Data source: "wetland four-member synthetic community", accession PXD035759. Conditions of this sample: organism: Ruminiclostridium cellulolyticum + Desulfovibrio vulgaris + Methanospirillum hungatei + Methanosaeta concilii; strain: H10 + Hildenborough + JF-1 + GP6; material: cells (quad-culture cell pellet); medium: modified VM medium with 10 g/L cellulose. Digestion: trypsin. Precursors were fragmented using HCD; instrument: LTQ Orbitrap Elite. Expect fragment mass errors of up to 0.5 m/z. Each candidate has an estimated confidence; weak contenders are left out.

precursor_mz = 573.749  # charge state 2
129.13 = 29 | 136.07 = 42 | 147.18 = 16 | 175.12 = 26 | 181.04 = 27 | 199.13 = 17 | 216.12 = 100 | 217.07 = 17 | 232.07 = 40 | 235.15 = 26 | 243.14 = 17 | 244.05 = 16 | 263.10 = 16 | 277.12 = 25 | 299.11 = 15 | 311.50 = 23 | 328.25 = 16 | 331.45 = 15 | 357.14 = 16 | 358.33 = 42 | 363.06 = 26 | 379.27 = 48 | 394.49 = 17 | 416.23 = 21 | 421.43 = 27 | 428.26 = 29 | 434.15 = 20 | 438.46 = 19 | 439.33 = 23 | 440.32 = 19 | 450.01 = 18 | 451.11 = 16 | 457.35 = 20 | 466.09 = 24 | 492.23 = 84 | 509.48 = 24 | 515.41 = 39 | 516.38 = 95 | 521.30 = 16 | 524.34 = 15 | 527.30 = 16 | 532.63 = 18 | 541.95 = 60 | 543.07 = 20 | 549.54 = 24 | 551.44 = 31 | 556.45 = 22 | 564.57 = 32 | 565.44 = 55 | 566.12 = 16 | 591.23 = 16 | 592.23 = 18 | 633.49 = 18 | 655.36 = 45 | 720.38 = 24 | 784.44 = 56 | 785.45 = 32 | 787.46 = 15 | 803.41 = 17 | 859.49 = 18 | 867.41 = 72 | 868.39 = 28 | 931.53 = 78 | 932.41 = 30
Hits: {"SQM(+15.99)EYIM(+15.99)GR": "confident"}
Modifications: oxidation on M3 and oxidation on M7 | Formula: C46H75N13O17S2 | Calculated mass: 1145.4845 Da | Intensity explained: 35% | Bond coverage: 6 of 8 | Protein: cellulase (Ccel_1648, B8I2K6) | Location: 442-450 | Organism: Ruminiclostridium cellulolyticum | Order taken from the database: S1-Q2, Y5-I6
Fragment assignments: 136.07 Imm-Y, 175.12 y1, 199.13 b2-NH3, 216.12 b2, 232.07 y2, 328.25 y5²⁺, 363.06 b3, 379.27 y3, 492.23 y4 or b4, 564.57 parent-H2O²⁺, 655.36 y5, 784.44 y6, 785.45 y6 isotope, 931.53 y7, 932.41 y7 isotope